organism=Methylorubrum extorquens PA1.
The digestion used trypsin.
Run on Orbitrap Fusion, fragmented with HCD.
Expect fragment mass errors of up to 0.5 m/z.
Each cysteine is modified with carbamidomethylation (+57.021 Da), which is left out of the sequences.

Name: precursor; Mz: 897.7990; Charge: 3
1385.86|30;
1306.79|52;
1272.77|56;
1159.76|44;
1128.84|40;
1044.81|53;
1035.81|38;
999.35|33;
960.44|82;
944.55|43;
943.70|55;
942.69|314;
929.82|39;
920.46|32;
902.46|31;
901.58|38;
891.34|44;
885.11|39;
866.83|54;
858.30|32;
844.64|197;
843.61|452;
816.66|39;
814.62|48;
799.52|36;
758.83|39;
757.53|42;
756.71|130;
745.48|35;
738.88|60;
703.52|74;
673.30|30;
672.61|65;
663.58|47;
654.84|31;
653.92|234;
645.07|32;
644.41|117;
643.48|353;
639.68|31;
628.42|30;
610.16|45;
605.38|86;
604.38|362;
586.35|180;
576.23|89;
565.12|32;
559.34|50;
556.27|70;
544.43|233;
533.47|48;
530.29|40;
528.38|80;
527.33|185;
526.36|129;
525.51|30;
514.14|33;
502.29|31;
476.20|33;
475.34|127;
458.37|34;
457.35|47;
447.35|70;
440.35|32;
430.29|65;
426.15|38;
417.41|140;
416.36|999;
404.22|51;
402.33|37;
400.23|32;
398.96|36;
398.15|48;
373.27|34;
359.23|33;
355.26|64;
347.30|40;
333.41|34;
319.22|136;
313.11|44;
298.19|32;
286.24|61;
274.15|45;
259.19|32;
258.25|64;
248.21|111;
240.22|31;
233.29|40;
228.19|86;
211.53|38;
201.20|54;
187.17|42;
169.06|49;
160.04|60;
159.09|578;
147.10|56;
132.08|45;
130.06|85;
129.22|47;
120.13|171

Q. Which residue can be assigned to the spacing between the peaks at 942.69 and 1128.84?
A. A gap of 186.15 fits tryptophan (W), residue mass 186.08.

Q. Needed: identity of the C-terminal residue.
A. K, lysine.

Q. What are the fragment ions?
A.
248.21,y2
319.22,y3
416.36,y4
544.43,y5
643.48,y6
756.71,y7
843.61,y8
942.69,y9
1128.84,y10
1272.77,y12
1385.86,y13
1044.81,y20^2
347.30,b4
404.22,b5
475.34,b6
604.38,b7
814.62,b9
901.58,b10
1159.76,b13
1306.79,b14
653.92,b14^2
129.22,y1-18
526.36,y5-18
527.33,y5-17
457.35,b6-18
586.35,b7-18
120.13,immonium F
159.09,immonium W
417.41,y4 iso1
476.20,b6 iso1
528.38,y5-17 iso1
605.38,b7 iso1
644.41,y6 iso1
757.53,y7 iso1
844.64,y8 iso1
943.70,y9 iso1

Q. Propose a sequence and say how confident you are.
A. AAGFGAEPLSSGNFIGSWVSLVQPATK
Estimated confidence: high

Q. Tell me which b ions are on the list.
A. b4, b5, b6, b7, b9, b10, b13 and b14.

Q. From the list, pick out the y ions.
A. y2, y3, y4, y5, y6, y7, y8, y9, y10, y12, y13 and y20.